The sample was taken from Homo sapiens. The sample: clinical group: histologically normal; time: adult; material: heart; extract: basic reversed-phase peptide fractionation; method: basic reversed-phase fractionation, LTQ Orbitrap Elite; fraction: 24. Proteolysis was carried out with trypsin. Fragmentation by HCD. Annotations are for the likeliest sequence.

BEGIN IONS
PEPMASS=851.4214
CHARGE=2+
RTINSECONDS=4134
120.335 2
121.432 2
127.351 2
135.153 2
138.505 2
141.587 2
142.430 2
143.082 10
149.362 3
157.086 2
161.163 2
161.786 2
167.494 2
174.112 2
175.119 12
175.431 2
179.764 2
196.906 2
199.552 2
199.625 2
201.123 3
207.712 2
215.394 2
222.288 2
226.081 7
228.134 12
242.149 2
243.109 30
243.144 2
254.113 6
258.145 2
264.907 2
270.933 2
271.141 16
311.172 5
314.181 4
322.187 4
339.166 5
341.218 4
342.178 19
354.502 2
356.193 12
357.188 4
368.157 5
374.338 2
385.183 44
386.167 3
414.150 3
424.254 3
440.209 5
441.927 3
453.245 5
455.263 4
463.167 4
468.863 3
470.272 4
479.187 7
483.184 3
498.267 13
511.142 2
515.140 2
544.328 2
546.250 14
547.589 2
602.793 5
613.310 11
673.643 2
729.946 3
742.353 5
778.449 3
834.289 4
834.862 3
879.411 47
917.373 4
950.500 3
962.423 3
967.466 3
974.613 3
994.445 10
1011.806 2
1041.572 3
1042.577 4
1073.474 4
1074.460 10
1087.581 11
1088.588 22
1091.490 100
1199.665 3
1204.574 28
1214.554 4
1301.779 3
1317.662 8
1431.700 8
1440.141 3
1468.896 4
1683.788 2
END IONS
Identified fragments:
175.119 → y1
322.187 → y2
613.310 → y4
742.353 → y5
879.411 → y6
440.209 → y6^2
994.445 → y7
1091.490 → y8
546.250 → y8^2
1204.574 → y9
602.793 → y9^2
1317.662 → y10
1431.700 → y11
143.082 → b1
271.141 → b2
385.183 → b3
498.267 → b4
1073.474 → y8-18
1074.460 → y8-17
254.113 → b2-17
368.157 → b3-17
243.144 → a2
357.188 → a3
470.272 → a4
228.134 → NL internal
243.109 → QN internal
341.218 → NLL internal
356.193 → QNL internal
479.187 → PDHE internal
Proposed sequence: [Carbamyl]-VQNLLPDHEYQFR
Confidence in the match: secure, 99%
Close rivals: none in contention
Modified residues: carbamylation on the N-terminus; Chemical formula: C76H112N22O23; Theoretical neutral mass: 1700.8271 Da; Mass error: +0.7 ppm; Bond coverage: 11 of 12; Protein: Titin (TTN, Q8WZ42); Location: 19384-19396; Protein's organism: Homo sapiens